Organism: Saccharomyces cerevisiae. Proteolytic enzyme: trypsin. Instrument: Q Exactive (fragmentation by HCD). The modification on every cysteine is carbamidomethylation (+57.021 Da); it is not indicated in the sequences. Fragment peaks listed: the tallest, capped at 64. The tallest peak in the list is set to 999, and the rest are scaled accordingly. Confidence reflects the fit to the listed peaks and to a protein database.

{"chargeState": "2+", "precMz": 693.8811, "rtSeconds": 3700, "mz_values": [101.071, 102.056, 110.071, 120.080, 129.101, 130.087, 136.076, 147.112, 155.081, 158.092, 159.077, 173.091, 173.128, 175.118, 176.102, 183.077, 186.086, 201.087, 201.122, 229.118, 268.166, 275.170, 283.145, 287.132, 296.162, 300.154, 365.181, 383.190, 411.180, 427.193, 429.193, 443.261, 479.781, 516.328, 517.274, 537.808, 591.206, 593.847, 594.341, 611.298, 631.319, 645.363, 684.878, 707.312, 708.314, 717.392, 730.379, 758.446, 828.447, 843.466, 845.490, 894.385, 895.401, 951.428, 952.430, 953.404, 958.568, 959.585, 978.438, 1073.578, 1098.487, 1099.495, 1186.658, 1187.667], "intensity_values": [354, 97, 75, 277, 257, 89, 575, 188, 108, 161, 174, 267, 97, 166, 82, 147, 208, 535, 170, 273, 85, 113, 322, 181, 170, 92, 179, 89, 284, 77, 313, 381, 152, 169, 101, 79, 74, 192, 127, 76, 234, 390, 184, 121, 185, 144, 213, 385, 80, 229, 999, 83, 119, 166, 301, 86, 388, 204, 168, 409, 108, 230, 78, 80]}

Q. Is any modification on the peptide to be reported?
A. No, there is none to report.

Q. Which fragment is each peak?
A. 102.056: a1, 129.101: y1-H2O, 130.087: y1-NH3, 147.112: y1, 173.091: a2, 173.128: internal-LS-CO, 183.077: b2-H2O, 201.087: b2, 201.122: internal-LS, 229.118: internal-LD, 296.162: b3-H2O, 300.154: internal-ALD, 411.180: b4-H2O, 429.193: b4, 479.781: y8^2, 516.328: y4, 593.847: y10^2, 611.298: b6-H2O, 645.363: y5, 684.878: prec-H2O^2, 758.446: y6, 828.447: y7-NH3, 845.490: y7, 958.568: y8, 1073.578: y9, 1186.658: y10, 1187.667: y10 isotope

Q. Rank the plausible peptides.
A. EALDLSIENVRK (secure, 99%)

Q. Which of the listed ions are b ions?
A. b2 and b4.

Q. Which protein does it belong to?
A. Histidine biosynthesis trifunctional protein (HIS4, P00815), residues 438 to 449.

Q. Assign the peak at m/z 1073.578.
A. Ion: y9. m/z: 1073.578. Corresponds to the last 9 residues (DLSIENVRK), charge 1+.

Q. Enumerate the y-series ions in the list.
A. y1, y4, y5, y6, y7, y8, y9 and y10.